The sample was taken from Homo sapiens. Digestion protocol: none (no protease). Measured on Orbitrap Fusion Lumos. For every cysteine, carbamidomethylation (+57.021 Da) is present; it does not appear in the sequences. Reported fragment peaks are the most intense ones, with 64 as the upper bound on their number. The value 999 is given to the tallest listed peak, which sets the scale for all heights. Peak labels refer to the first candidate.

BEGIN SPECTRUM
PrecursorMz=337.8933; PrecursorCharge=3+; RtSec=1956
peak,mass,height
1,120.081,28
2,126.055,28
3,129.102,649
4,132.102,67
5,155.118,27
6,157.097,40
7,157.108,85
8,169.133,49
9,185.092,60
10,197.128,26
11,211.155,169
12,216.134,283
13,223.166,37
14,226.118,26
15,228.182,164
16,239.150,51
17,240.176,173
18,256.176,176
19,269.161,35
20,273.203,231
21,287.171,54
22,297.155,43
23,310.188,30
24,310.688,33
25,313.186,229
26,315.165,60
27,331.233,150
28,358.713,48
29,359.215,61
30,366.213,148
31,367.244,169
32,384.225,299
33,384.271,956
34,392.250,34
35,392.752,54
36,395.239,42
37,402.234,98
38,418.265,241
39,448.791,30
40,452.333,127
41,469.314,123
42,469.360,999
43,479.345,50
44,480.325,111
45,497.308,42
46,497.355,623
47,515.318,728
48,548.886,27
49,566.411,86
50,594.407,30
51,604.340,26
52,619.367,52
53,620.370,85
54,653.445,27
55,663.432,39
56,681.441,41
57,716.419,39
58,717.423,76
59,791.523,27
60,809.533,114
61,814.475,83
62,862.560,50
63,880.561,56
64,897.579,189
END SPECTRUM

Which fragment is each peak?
[(132.102, "y1"), (331.233, "y3"), (418.265, "y4"), (515.318, "y5"), (256.176, "b2"), (384.271, "b3"), (497.355, "b4"), (594.407, "b5"), (681.441, "b6"), (809.533, "b7"), (497.308, "y5-H2O"), (239.150, "b2-NH3"), (120.081, "b2-NH3^2"), (367.244, "b3-NH3"), (479.345, "b4-H2O"), (480.325, "b4-NH3"), (240.176, "b4-H2O^2"), (663.432, "b6-H2O"), (791.523, "b7-H2O"), (862.560, "b8-H2O"), (228.182, "a2"), (469.360, "a4"), (566.411, "a5"), (653.445, "a6"), (157.097, "internal PS-CO"), (185.092, "internal PS"), (216.134, "internal SK"), (269.161, "internal SKA-H2O"), (287.171, "internal SKA"), (313.186, "internal PSK"), (384.225, "internal PSKA")]

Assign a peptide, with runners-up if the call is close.
RVKLPSKAL, secure, 99%

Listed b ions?
b2, b3, b4, b5, b6 and b7.